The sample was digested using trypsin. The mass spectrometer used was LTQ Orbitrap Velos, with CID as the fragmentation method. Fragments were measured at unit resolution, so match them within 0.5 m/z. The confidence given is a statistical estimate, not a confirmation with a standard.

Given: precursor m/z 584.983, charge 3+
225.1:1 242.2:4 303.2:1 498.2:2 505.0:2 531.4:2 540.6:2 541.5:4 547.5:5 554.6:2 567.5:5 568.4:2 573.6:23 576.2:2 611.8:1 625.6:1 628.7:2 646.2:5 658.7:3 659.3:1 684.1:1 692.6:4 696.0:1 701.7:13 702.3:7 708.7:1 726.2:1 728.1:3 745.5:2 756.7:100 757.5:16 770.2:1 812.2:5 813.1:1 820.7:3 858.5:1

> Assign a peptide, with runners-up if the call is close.
LQGAQFLHLVDLDGAR
Est. probability: 99%
Runners-up: none in contention

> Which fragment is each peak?
b2 = 242.2 | y15^3 = 547.5 | y11^2 = 628.7 | y6 = 646.2 | y12^2 = 692.6 | y13^2 = 728.1 | y14^2 = 756.7 | y15^2 = 820.7